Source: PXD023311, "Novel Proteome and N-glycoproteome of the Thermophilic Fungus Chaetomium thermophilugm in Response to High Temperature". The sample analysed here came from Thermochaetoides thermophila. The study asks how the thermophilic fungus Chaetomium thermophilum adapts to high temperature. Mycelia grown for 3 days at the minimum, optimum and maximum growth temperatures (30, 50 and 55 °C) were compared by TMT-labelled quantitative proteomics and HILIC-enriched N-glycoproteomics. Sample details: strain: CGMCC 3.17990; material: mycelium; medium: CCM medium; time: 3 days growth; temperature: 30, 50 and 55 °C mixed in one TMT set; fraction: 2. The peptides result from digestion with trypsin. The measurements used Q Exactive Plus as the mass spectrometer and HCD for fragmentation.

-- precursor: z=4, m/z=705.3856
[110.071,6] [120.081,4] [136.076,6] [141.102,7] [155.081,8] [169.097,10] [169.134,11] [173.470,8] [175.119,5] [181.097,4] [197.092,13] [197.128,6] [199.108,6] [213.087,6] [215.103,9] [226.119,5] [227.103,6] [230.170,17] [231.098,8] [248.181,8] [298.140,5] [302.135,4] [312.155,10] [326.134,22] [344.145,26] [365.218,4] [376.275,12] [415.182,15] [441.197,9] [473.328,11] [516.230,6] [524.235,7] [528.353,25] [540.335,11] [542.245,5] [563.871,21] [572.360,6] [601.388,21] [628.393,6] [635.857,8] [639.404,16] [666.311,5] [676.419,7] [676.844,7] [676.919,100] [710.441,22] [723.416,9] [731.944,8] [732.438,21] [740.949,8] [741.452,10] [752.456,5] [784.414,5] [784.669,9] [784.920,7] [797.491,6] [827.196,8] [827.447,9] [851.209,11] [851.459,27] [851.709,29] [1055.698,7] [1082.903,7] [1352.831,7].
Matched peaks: y_8++ 676.919, b_3 344.145, y_5++ 528.353, b_3-H2O 326.134, y_9-NH3++ 732.438, y_6++ 563.871, y_3 601.388, cleaved tag 230.170, b_4 415.182, b_2-H2O 197.092, y_1 376.275, int PV-CO 169.134, int PA 169.097, y_9++ isotope 741.452, int PVD 312.155, b_2 215.103, int PVDE 441.197, y_9++ 740.949, y_9-H2O++ 731.944, int TE 231.098, y_5 1055.698, y_8 1352.831, int PA-CO 141.102, y_10++ 797.491, int PV 197.128, int TE-H2O 213.087, int TP 199.108, y_7++ 628.393, b_5 516.230, int PE 227.103, int PEA 298.140, int PEAPK(tmt) 752.456, int QP 226.119, int PVDET 542.245, b_7-H2O 666.311, int PAPV 365.218, int TP-H2O 181.097, int TEA 302.135
Likeliest peptide: (ac)-ATEATPAPVDETLQPEAPK(tmt)PQK(tmt)
Confidence: very high
Molecular formula: C119[13C]8H206N28[15N]2O41; Share of listed intensity explained: 64%; From protein: Tryptophan--tRNA ligase, cytoplasmic (CTHT_0061760, G0SFE5); Protein positions: 2-23; Organism: Chaetomium thermophilum; Neutral mass: 2817.513 Da; Residues whose order the peaks leave open: A1-T2, P6-T12, P18-K19, P20-Q21